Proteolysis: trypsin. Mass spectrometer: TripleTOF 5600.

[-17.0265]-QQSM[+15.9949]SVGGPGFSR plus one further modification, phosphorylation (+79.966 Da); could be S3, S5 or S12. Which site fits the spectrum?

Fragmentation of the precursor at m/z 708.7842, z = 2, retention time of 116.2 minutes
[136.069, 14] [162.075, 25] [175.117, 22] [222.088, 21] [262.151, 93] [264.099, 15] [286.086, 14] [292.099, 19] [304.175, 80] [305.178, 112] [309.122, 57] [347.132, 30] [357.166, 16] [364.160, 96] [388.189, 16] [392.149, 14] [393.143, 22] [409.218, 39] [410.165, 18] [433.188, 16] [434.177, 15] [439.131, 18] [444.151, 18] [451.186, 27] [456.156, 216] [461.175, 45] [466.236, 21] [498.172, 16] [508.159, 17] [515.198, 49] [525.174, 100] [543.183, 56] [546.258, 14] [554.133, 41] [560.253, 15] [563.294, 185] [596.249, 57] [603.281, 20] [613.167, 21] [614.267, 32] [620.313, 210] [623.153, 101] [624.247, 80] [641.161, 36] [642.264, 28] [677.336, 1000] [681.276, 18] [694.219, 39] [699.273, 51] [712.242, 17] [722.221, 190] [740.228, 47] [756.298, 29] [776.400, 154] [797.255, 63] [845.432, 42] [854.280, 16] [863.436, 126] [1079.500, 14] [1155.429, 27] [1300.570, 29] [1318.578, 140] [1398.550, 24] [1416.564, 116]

A fit to b4 at 554.133 and y9 at 863.436 is obtained with S3 and not with S5. It is S3, and not S12, that fits y5 at 563.294, y6 at 620.313 and y7 at 677.336. So it is S3: [-17.0265]-QQS[+79.9663]M[+15.9949]SVGGPGFSR.

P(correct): 99%
Annotated peaks: y1 at 175.117, y2 at 262.151, y3 at 409.218, y4 at 466.236, y5 at 563.294, y6 at 620.313, y7 at 677.336, y8 at 776.400, y9 at 863.436, b4 at 554.133, b5 at 641.161, b6 at 740.228, b7 at 797.255, b8 at 854.280, b11 at 1155.429, y5-NH3 at 546.258, y6-NH3 at 603.281, y9-H2O at 845.432, y11-H3PO4 at 1079.500, b2-H2O at 222.088, b3-H3PO4 at 309.122, b4-H3PO4 at 456.156, b5-H3PO4 at 543.183, b5-H2O at 623.153, b6-H3PO4 at 642.264, b6-H2O at 722.221, b7-H3PO4 at 699.273, b8-H3PO4 at 756.298, a5 at 613.167, precursor at 1416.564